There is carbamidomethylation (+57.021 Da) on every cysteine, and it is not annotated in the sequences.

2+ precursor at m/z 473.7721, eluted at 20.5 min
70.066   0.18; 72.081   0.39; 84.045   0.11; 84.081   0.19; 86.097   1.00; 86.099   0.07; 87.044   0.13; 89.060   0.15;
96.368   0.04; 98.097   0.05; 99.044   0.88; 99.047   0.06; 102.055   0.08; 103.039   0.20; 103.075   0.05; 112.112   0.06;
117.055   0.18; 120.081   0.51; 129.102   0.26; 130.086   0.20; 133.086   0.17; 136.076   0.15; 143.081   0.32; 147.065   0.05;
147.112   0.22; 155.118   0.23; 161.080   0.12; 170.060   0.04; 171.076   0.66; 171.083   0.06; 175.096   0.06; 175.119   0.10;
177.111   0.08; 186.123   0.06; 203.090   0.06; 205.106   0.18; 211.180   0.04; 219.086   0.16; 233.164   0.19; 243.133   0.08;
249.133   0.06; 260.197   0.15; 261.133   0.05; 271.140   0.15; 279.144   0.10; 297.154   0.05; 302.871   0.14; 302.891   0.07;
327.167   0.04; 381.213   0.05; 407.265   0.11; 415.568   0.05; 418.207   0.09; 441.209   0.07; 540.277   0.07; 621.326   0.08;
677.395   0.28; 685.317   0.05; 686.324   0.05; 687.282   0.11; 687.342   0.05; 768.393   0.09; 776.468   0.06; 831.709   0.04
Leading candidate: [Delta:H(2)C(2)]-SGVGNVFIK
Confidence in the match: 0.85
Mods: an acetaldehyde adduct on the N-terminus
Calculated monoisotopic mass: 945.5284 Da
Cleavages seen: 7 of 8
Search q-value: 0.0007
Fragment matches: 72.081 = imm V, 84.081 = imm K-NH3, 86.097 = imm L/I, 120.081 = imm F, 129.102 = y1-H2O, 130.086 = y1-NH3, 143.081 = a2, 147.112 = y1, 171.076 = b2, 260.197 = y2, 271.140 = int. VGN, 327.167 = b4, 407.265 = y3, 418.207 = int. GNVF, 441.209 = b5, 540.277 = b6, 677.395 = y6, 687.342 = b7, 776.468 = y7

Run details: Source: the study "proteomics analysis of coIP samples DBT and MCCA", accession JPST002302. Species of origin: Mus musculus. Experimental condition: genotype: wild type; treatment: IgG control pull-down. Protease for the digest: trypsin. Spectra from Q Exactive, fragmentation method HCD.